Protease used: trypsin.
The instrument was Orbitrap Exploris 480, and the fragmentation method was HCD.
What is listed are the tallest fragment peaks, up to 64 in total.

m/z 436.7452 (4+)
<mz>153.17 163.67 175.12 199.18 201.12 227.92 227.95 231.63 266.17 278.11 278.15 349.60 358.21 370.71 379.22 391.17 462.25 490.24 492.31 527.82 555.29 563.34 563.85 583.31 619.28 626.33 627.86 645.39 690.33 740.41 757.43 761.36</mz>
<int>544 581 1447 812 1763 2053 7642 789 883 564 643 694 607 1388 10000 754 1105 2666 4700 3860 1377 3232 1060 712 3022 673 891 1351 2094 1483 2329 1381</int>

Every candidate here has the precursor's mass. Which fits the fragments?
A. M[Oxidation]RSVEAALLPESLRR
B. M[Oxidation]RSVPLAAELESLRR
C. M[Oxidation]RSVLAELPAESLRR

Best fit: A
Ion types: b and y; matched: 13 for A, 5 for B and 5 for C.

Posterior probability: 0.99
Fragment matches:
175.12	y1
266.17	y4^2
757.43	y6
379.22	y6^2
492.31	y8^2
527.82	y9^2
563.34	y10^2
627.86	y11^2
391.17	b3
490.24	b4
619.28	b5
690.33	b6
761.36	b7
740.41	y6-NH3
370.71	y6-NH3^2
555.29	b5-CH4SO
626.33	b6-CH4SO
462.25	a4
201.12	internal SL